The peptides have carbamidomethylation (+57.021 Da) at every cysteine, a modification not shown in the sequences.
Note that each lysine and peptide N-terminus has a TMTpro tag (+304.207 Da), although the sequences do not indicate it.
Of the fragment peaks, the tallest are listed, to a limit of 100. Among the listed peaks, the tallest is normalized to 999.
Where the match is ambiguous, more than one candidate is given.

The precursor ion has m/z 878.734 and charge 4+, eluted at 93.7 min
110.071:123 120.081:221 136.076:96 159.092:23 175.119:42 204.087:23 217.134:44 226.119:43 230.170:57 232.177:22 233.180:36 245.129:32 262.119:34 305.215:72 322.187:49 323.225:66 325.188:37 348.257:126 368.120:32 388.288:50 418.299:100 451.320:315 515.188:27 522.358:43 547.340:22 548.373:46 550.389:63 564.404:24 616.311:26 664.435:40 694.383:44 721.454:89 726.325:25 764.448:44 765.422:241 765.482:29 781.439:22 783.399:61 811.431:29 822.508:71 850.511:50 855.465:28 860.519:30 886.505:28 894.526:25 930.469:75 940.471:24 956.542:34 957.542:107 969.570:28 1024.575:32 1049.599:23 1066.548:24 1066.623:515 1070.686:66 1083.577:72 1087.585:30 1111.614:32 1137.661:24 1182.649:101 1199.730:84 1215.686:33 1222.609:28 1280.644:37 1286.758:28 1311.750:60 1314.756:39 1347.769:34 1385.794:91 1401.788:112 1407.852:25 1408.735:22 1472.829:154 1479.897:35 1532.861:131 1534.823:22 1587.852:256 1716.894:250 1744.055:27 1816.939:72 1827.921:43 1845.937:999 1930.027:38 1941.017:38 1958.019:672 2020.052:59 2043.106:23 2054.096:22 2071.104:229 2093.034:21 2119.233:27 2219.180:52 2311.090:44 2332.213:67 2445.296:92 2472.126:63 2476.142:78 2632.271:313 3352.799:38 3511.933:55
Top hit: SKFVESDADEELLFNIPFTGNVK
Match confidence: secure
Molecular formula: C142[13C]21H254N30[15N]6O48
Monoisotopic mass: 3510.9068 Da
Explained intensity: 45%
Backbone bonds with an ion: 16 of 22
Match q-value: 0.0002
Observed mass: 3510.907 Da
Peak assignments:
451.320 y(1)+ +K
550.389 y(2)+ +V
664.435 y(3)+ +N
721.454 y(4)+ +G
822.508 y(5)+ +T
969.570 y(6)+ +F
1066.623 y(7)+ +P
1070.686 b(4)+
1199.730 b(5)+ +E
1286.758 b(6)+ +S
1401.788 b(7)+ +D
1472.829 b(8)+ +A
1587.852 b(9)+ +D
1716.894 b(10)+ +E
1845.937 b(11)+ +E
2219.180 b(14)+ +LLF
1049.599 y(7)-NH3+
1827.921 b(11)-H2O+
1941.017 b(12)-H2O+
2054.096 b(13)-H2O+
3511.933 parent+
217.134 PF-CO internal
245.129 PF internal
262.119 FN internal
325.188 NIP internal
616.311 PFTGNV internal
120.081 immonium F
305.215 tag ion

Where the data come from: Organism of origin: Rattus norvegicus. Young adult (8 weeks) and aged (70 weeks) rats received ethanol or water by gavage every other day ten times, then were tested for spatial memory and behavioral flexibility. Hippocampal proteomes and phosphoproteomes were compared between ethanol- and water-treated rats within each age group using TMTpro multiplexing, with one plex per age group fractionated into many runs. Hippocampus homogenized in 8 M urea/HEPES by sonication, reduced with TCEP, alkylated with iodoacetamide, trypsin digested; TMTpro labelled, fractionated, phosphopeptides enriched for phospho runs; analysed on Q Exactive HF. Recorded for this sample: material: hippocampus; time: aged (70 weeks old at start); tmt mix: ethanol gavage and water gavage rats; fraction: 7. Digestion was done with trypsin. The spectra were recorded on Q Exactive HF.